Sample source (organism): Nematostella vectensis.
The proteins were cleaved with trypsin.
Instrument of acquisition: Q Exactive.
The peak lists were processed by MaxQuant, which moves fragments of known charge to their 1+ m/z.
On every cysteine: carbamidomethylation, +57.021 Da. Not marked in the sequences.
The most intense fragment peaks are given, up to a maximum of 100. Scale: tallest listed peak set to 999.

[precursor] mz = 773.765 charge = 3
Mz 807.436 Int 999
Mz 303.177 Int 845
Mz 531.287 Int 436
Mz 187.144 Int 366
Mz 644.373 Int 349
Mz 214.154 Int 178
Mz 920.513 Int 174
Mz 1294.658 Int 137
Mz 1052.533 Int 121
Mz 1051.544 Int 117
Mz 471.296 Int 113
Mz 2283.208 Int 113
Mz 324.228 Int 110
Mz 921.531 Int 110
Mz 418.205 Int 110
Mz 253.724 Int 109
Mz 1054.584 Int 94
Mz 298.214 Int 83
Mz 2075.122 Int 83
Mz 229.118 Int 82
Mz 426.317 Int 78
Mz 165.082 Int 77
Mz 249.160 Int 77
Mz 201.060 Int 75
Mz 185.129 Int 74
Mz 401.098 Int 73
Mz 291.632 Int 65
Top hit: TLPILFLNLGGEMLYILDQR
Assignment confidence: 0.90
Chemical formula: C108H175N25O29S
Theoretical neutral mass: 2318.2708 Da
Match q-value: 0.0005
Order not fixed by the main ion series: T1-L9, G10-M13, Q19-R20
Matched peaks: 187.144 [a(2)], 229.118 [internal LD], 303.177 [y(2)], 324.228 [internal LPI], 418.205 [y(3)], 471.296 [internal PILF], 531.287 [y(4)], 644.373 [y(5)], 807.436 [y(6)], 920.513 [y(7)], 1294.658 [y(11)]